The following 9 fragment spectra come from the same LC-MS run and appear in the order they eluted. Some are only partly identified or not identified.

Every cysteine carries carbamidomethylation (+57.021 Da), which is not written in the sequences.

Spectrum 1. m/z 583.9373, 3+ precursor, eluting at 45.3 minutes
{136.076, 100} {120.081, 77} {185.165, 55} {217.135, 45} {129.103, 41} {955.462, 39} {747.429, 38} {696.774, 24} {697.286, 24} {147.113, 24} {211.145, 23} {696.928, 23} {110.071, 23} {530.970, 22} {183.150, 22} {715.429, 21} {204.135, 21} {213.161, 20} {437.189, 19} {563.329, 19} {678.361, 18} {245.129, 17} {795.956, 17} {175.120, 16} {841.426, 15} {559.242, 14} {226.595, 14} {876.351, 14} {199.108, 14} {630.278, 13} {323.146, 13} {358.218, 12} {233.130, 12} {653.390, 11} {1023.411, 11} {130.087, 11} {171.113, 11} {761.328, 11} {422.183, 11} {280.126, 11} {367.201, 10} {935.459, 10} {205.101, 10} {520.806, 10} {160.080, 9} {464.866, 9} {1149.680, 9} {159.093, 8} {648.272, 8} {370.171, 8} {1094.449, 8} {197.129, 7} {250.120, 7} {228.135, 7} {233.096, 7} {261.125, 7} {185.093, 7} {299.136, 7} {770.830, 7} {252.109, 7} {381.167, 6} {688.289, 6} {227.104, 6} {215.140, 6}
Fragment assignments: 175.120 y1 +R, 422.183 y3 +CS, 559.242 y4 +H, 280.126 y4 2+, 630.278 y5 +A, 761.328 y6 +M, 381.167 y6 2+, 876.351 y7 +D, 1023.411 y8 +F, 1094.449 y9 +A, 648.272 y11 2+ +SN, 464.866 y12 3+ +P, 211.145 b2 +LP, 358.218 b3 +F, 245.129 y2-NH3, 688.289 y12-NH3 2+, 183.150 a2, 299.136 int. PSN, 370.171 int. PSNA, 110.071 imm. H, 120.081 imm. F
Best candidate: LPFPSNAFDMAHCSR (confidence 0.99)

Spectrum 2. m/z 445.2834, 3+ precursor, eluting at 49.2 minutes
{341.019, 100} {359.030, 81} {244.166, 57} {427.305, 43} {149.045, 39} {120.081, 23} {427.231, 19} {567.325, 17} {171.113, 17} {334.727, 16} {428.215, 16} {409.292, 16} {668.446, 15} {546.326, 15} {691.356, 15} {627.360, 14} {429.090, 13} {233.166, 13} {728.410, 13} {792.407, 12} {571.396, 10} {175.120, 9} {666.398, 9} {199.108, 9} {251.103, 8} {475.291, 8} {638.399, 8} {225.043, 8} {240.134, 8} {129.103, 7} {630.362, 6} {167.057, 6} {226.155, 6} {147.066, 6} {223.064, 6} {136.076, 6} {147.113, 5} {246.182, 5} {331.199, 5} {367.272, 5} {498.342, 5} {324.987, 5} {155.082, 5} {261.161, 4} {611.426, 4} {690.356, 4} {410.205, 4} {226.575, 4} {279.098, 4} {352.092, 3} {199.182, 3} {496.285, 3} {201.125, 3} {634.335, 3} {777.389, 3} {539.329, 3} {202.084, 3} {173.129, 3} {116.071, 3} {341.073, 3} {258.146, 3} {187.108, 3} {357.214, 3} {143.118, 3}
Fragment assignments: 175.120 y1 +R, 571.396 y5, 668.446 y6 +P, 334.727 y6 2+, 496.285 b4, 567.325 b5 +A, 666.398 b6 +V, 240.134 b4-NH3 2+, 539.329 a5, 638.399 a6
Best candidate: RPELAVPGLLLR (confidence 0.90)

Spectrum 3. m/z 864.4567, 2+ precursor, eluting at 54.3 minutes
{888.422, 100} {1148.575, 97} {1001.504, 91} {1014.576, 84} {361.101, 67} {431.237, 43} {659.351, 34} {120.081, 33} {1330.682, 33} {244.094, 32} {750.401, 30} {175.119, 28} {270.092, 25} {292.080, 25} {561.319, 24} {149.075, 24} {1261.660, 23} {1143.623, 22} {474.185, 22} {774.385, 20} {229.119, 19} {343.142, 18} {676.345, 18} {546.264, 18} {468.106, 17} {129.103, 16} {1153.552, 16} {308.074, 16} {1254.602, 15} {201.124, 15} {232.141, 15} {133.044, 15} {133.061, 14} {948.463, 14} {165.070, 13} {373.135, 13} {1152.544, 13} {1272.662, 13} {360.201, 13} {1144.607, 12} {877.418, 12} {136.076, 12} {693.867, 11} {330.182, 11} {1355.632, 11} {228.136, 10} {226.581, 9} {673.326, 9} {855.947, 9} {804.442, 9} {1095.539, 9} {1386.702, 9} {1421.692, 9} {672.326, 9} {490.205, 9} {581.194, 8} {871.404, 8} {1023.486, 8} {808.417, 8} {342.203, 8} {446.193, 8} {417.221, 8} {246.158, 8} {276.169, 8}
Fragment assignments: 175.119 y1 +R, 276.169 y2 +T, 561.319 y4 +WV, 676.345 y5 +D, 804.442 y6 +K, 1014.576 y8 +PL, 1143.623 y9 +E, 1272.662 y10 +E, 1386.702 y11 +N, 693.867 y11 2+, 750.401 y12 2+ +L, 229.119 b2 +LD, 342.203 b3 +L, 201.124 a2, 855.947 prec-NH3 2+, 373.135 int. NEE
Best candidate: LDLNEEPLKDWVTR (confidence 0.99)
Probable second peptide in the scan: M(ox)CCLFINDLDAGAGR, charge 2, m/z 864.89; its peaks: 232.141 y2, 308.074 b2, 360.201 y4, 431.237 y5, 468.106 b3, 546.264 y6, 581.194 b4, 659.351 y7, 888.422 y9, 1001.504 y10, 1148.575 y11, 1261.660 y12, 1421.692 y13

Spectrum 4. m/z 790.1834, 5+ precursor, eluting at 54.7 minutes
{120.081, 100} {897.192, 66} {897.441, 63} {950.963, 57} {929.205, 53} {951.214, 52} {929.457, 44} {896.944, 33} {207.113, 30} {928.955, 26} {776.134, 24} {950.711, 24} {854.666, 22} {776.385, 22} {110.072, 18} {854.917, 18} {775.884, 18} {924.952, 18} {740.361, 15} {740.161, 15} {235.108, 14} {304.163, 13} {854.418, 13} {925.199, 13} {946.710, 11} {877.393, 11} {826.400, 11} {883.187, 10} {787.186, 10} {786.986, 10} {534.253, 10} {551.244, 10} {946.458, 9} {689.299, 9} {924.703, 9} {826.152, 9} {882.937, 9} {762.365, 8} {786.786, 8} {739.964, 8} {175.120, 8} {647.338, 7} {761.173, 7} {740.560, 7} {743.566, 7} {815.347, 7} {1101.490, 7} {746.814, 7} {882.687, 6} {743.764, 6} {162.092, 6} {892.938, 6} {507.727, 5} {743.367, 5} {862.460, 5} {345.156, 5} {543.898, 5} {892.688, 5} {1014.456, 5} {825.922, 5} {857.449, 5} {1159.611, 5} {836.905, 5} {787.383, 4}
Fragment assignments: 175.120 y1 +R, 304.163 y2 +E, 534.253 y4 +TE, 647.338 y5 +I, 762.365 y6 +D, 877.393 y7 +D, 1014.456 y8 +H, 507.727 y8 2+, 1101.490 y9 +S, 551.244 y9 2+, 689.299 y11 2+ +FE, 746.814 y12 2+ +D, 815.347 y13 2+ +H, 543.898 y13 3+, 743.367 y32 5+, 235.108 b2 +FS, 1159.611 b21 2+, 345.156 b3-H2O, 207.113 a2, 786.786 prec-NH3 5+, 110.072 imm. H, 120.081 imm. F, 743.566 y32 5+ isotope, 743.764 y32 5+ 2nd isotope, 786.986 prec-NH3 5+ isotope, 787.186 prec-NH3 5+ 2nd isotope, 787.383 prec-NH3 5+ 3rd isotope
Best candidate: FSQGLAQDPTTRRIWFGIATAHDFESHDDITEER (confidence 0.90)

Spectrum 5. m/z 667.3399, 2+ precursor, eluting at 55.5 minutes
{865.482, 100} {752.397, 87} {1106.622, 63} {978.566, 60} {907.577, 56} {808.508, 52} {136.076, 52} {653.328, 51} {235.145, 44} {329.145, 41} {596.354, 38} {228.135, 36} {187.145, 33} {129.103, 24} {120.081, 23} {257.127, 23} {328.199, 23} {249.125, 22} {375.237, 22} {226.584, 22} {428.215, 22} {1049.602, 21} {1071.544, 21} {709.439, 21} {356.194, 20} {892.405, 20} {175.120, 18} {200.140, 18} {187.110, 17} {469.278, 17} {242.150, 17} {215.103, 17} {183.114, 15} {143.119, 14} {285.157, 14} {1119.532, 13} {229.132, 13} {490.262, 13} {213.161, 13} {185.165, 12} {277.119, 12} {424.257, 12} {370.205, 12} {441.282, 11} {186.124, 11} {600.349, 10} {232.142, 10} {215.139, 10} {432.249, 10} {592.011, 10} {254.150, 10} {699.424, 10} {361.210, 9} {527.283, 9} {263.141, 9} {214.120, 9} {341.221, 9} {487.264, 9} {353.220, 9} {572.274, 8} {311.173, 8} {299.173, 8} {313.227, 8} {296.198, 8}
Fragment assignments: 572.274 y4, 1071.544 y9, 263.141 b2 +VY, 129.103 y1-H2O, 235.145 a2, 120.081 imm. F, 136.076 imm. Y
Best candidate: VYSDLAIDYFK (confidence 0.60)

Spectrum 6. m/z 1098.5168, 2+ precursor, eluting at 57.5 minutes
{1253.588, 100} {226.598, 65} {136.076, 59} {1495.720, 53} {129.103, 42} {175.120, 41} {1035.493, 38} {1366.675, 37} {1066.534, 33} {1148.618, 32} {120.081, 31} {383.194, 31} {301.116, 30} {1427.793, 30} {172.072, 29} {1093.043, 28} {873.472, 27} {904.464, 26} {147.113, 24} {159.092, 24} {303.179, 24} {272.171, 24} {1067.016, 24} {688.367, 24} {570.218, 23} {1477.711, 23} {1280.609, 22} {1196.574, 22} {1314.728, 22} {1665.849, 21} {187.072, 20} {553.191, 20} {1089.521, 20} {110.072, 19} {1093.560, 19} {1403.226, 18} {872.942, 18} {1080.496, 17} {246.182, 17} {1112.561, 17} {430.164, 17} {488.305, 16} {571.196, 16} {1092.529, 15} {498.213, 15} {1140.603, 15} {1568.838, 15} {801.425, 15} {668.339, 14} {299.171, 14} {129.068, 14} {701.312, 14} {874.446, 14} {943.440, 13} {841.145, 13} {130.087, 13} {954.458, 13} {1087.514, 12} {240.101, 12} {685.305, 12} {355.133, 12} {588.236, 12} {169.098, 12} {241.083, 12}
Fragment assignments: 147.113 y1 +K, 246.182 y2 +V, 488.305 y4 +EL, 904.464 y8, 1196.574 y10 +EY, 1253.588 y11 +G, 1366.675 y12 +L, 1495.720 y13 +E, 172.072 b2 +NG, 301.116 b3 +E, 430.164 b4 +E, 701.312 b7 +TGI, 943.440 b9 +EL, 129.103 y1-H2O, 130.087 y1-NH3, 1477.711 y13-H2O, 570.218 b6-H2O, 571.196 b6-NH3, 1089.521 prec-H2O 2+, 136.076 imm. Y
Best candidate: NGEETGIELGEYSEAEELVK (confidence 0.99)

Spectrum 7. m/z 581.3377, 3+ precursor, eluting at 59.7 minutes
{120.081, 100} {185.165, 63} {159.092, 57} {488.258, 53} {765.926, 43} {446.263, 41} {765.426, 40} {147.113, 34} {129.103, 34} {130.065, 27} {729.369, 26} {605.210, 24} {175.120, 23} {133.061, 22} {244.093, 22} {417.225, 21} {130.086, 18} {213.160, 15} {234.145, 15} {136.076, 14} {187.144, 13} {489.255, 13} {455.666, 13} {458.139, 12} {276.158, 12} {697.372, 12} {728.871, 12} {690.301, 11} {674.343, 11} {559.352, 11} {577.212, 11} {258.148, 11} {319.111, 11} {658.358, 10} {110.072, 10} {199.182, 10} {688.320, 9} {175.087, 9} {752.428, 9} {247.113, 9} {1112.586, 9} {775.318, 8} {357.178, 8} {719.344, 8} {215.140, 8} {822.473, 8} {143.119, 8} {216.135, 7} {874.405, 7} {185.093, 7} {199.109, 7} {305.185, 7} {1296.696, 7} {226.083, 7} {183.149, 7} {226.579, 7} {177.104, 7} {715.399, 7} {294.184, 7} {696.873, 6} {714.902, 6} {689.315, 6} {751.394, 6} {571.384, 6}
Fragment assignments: 147.113 y1 +K, 234.145 y2 +S, 305.185 y3 +A, 658.358 y11 2+, 714.902 y12 2+ +L, 765.426 y13 2+ +T, 213.160 b2 +VI, 129.103 y1-H2O, 130.086 y1-NH3, 216.135 y2-H2O, 185.165 a2, 488.258 int. ITLC, 715.399 y12 2+ isotope, 765.926 y13 2+ isotope
Best candidate: VITLCLRPLEELASK (confidence 0.90)

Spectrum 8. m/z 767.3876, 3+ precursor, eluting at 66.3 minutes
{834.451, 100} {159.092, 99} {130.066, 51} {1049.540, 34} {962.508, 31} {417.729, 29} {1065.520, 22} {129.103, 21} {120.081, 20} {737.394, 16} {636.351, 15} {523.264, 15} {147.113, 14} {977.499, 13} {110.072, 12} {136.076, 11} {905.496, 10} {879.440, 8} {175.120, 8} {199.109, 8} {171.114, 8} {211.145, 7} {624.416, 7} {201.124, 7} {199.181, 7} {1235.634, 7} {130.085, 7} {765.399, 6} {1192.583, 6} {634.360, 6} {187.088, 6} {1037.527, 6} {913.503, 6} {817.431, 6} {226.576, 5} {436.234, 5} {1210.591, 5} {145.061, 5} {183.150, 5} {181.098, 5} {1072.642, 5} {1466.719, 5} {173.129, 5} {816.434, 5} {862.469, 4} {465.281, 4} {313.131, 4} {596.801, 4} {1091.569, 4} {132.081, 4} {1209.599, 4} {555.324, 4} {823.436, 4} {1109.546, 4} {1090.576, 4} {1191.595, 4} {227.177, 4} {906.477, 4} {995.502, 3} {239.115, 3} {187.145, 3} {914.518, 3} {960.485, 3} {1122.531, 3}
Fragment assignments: 175.120 y1 +R, 436.234 y3 +FN, 523.264 y4 +S, 636.351 y5 +L, 737.394 y6 +T, 834.451 y7 +P, 417.729 y7 2+, 905.496 y8 +A, 962.508 y9 +G, 1049.540 y10 +S, 1235.634 y11 +W, 634.360 b6, 765.399 b7 +M, 879.440 b9 +GG, 1065.520 b10 +W, 816.434 y7-H2O, 817.431 y7-NH3, 211.145 b2-NH3, 1037.527 a10, 145.061 int. SG, 171.114 int. PT-CO, 173.129 int. VT-CO, 181.098 int. PT-H2O, 199.109 int. PT, 201.124 int. VT, 120.081 imm. F, 159.092 imm. W
Best candidate: KVTSFAMGGWWSGAPTLSFNR (confidence 0.99)

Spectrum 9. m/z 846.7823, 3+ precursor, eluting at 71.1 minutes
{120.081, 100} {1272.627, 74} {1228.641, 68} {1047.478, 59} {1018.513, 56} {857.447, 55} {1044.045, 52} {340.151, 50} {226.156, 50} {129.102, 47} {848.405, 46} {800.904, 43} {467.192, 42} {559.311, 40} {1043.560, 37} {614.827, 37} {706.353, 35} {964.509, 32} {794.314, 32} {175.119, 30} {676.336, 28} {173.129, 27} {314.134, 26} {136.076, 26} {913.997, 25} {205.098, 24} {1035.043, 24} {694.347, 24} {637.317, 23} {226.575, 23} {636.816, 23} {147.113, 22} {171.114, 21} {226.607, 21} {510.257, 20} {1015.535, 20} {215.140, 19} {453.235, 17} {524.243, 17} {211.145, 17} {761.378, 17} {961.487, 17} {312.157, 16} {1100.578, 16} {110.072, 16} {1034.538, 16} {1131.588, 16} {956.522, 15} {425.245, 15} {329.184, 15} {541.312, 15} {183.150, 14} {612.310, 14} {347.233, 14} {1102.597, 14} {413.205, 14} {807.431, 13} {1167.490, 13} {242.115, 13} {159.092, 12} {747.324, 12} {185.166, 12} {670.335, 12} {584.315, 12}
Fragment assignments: 175.119 y1 +R, 706.353 y6, 1047.478 y9 +PED, 524.243 y9 2+, 1272.627 y11 +PK, 636.816 y11 2+, 800.904 y15 2+, 857.447 y16 2+ +I, 913.997 y17 2+ +I, 964.509 y18 2+ +T, 340.151 b3 +(pyro)-QEV, 453.235 b4 +L, 510.257 b5 +G, 1035.043 y20-NH3 2+, 694.347 b7-H2O, 807.431 b8-H2O, 312.157 a3, 171.114 int. LG, 183.150 int. IP-CO, 211.145 int. IP, 215.140 int. TI, 226.156 int. PK, 314.134 int. PES, 329.184 int. IGGT, 120.081 imm. F, 637.317 y11 2+ isotope
Best candidate: (pyro)-QEVLGTTIIGGTIPKPEDAPESFR (confidence 0.90)

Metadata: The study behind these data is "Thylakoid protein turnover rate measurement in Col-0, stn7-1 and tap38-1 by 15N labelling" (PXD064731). The sample originates from Arabidopsis thaliana. Experimental condition: strain: Col-0; genotype: wild type; treatment: 15N metabolic labelling. Digestion protease: trypsin. The measurements used Orbitrap Exploris 240 as the mass spectrometer and HCD for fragmentation.